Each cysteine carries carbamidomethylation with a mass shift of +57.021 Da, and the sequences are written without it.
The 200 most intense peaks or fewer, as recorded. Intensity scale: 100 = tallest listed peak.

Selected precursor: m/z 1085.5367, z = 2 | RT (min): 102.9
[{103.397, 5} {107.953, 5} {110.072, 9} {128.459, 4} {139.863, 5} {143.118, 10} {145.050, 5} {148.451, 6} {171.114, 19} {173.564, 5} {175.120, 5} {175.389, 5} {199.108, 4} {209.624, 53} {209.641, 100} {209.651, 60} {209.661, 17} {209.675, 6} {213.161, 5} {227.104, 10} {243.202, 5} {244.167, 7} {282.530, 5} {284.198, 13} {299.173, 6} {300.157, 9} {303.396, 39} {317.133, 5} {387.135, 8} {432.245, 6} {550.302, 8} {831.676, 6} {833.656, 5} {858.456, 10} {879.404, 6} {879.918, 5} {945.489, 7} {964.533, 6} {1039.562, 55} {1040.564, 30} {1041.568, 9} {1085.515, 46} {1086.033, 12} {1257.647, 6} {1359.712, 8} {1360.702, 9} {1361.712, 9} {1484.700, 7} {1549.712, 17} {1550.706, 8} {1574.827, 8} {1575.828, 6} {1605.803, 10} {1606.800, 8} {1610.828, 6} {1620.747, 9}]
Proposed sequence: AVEIHASCQTQSPLYFYR
ID confidence: fairly confident
Calculated mass: 2169.0313 Da; Precursor error: +12.7 ppm; Intensity explained: 15%; Bonds covered: 8 of 17; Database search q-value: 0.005
Ions assigned:
- b2, 171.114
- y12, 1549.712
- y6, 858.456
- a2, 143.118
- b3, 300.157
- H immonium, 110.072
- y13, 1620.747
- b5, 550.302
- y12 isotope, 1550.706
- y7, 945.489
- y14 2+, 879.404
- y1, 175.120

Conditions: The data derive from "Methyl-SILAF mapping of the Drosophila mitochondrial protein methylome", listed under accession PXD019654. The sample originates from Drosophila melanogaster. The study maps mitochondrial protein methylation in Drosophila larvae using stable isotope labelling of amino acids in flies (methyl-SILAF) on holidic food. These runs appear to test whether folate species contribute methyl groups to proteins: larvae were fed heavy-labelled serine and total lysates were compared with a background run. Peptides were produced with trypsin as the protease. Fragmented by HCD.